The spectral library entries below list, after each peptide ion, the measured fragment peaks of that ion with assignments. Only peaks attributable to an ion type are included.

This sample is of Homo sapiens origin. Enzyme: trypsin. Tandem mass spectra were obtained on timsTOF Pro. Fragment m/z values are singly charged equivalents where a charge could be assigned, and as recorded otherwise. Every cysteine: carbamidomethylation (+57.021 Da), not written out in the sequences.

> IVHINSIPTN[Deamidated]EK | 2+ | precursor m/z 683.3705
258.142:3 (y2-H2O)
276.153:3 (y2)
332.209:2 (b3-H2O)
350.217:17 (b3)
391.182:3 (y3)
443.177:2 (int(PTN[Deamidated]E))
452.221:2 (y8²⁺)
463.303:9 (b4)
571.271:2 (y5-H2O)
589.283:38 (y5)
646.373:4 (b6-H2O)
664.378:11 (b6)
759.453:7 (b7-H2O)
789.395:3 (y7)
886.413:2 (y8-NH3)
903.443:21 (y8)
1016.521:7 (y9)
1090.590:4 (b10)
1153.586:55 (y10)
1252.657:12 (y11)
1365.739:100 (precursor)
Certainty: firm, 99%

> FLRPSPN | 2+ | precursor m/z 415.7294
230.110:2 (y2)
233.163:3 (a2)
261.163:1 (b2)
301.175:1 (b5²⁺)
341.183:1 (b6-NH3²⁺)
389.264:3 (a3)
397.172:2 (y4-NH3)
400.238:1 (b3-NH3)
454.278:2 (int(LRPS))
497.286:1 (b4-NH3)
514.313:2 (b4)
553.273:27 (y5-NH3)
570.298:43 (y5)
573.350:45 (a5)
583.332:17 (b5-H2O)
601.345:100 (b5)
666.360:25 (y6-NH3)
683.384:28 (y6)
Certainty: good, 90%

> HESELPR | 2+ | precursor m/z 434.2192
249.098:2 (b2-H2O)
255.142:5 (y2-NH3)
267.104:7 (b2)
272.169:13 (y2)
368.225:5 (y3-NH3)
385.250:2 (y3)
483.188:12 (b4)
514.296:13 (y4)
568.274:3 (a5)
584.305:2 (y5-NH3)
596.268:3 (b5)
601.328:71 (y5)
712.365:5 (y6-H2O)
730.372:100 (y6)
Certainty: firm, 99%

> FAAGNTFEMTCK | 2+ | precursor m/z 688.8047
219.115:15 (b2)
272.137:16 (b3-H2O)
307.141:22 (y2)
347.172:17 (b4)
408.189:59 (y3)
461.212:19 (b5)
539.234:49 (y4)
545.242:23 (b6-NH3)
615.264:20 (y11²⁺)
650.262:19 (y5-H2O)
668.277:49 (y5)
680.299:50 (precursor-NH3²⁺)
815.349:100 (y6)
838.367:11 (b8)
916.394:16 (y7)
1030.432:60 (y8)
1087.451:50 (y9)
1141.466:17 (y10-NH3)
1158.502:69 (y10)
1229.530:21 (y11)
Certainty: firm, 99%